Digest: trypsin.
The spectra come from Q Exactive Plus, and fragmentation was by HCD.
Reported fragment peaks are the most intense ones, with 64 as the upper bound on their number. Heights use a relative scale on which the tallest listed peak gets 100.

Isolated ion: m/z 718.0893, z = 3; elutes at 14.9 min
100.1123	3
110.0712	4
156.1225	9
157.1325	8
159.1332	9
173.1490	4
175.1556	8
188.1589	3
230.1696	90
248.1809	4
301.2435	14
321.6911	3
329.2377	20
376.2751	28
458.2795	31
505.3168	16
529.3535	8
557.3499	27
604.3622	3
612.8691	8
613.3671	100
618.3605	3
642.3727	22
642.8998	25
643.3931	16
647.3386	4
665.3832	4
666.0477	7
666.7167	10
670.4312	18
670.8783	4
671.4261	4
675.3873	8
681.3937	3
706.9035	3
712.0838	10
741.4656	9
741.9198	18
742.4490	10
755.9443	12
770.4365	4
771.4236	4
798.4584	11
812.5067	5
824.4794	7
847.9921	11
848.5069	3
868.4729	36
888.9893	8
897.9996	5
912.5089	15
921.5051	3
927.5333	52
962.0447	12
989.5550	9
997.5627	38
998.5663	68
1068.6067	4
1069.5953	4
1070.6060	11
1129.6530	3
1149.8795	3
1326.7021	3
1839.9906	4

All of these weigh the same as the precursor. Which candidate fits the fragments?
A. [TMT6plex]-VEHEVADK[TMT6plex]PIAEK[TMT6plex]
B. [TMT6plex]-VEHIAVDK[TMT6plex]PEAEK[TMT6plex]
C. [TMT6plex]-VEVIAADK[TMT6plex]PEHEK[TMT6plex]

[TMT6plex]-VEVIAADK[TMT6plex]PEHEK[TMT6plex], candidate C. Count the b and y ions that match: 8 for A, 8 for B and 23 for C.

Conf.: 0.99
Explained peaks: y6(2+) 613.3671, cleaved tag 230.1696, b7 927.5333, y5 868.4729, b2 458.2795, y1 376.2751, b3 557.3499, b8(2+) 642.8998, y3 642.3727, b1 329.2377, b4 670.4312, y9(2+) 741.9198, y2 505.3168, y12(2+) 912.5089, a1 301.2435, b10(2+) 755.9443, y11(2+) 847.9921, y10(2+) 798.4584, precursor-H2O(3+) 712.0838, b5 741.4656, a3 529.3535, b12(2+) 888.9893, b11(2+) 824.4794, b6 812.5067, immonium H 110.0712, y4 771.4236, y7(2+) 670.8783, y6-H2O(2+) 604.3622, y3(2+) 321.6911